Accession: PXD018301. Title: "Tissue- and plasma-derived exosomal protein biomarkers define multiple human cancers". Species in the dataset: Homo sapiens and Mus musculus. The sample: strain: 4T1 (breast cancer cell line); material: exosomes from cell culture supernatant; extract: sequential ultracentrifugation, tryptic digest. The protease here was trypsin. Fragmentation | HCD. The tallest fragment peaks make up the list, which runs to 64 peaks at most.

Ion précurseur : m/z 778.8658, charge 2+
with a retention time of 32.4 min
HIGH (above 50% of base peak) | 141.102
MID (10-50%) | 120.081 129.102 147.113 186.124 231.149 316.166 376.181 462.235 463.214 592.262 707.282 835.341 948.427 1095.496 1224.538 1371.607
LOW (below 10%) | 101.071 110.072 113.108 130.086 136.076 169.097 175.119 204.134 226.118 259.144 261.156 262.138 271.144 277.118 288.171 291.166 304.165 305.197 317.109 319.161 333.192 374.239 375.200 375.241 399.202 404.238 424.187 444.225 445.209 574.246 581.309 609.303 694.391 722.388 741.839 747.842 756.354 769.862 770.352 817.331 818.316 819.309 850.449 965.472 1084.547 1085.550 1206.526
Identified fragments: y1 (147.113); y2 (262.138); y3 (319.161); y4 (376.181); y5 (463.214); y6 (592.262); y7 (707.282); y8 (835.341); y9 (948.427); y10 (1095.496); y11 (1224.538); y12 (1371.607); b1 (186.124); b2 (333.192); b3 (462.235); b4 (609.303); b5 (722.388); b6 (850.449); b7 (965.472); y1-H2O (129.102); y1-NH3 (130.086); y6-H2O (574.246); y8-H2O (817.331); y8-NH3 (818.316); y11-H2O (1206.526); b2-NH3 (316.166); b3-H2O (444.225); b3-NH3 (445.209); a2 (305.197); a4 (581.309); a5 (694.391); parent-H2O++ (769.862); parent-NH3++ (770.352); int. FE (277.118); int. SGGD (317.109); int. FEF (424.187); immonium Q (101.071); immonium F (120.081)
First choice: (cam)-KFEFIQDESGGDK
ID confidence: 85%
Mods: carbamidomethylation on the N-terminus
Chemical formula: C68H101N17O25
Calculated mass: 1555.7155 Da
Explained intensity: 63%
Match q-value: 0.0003
Observed mass: 1555.717 Da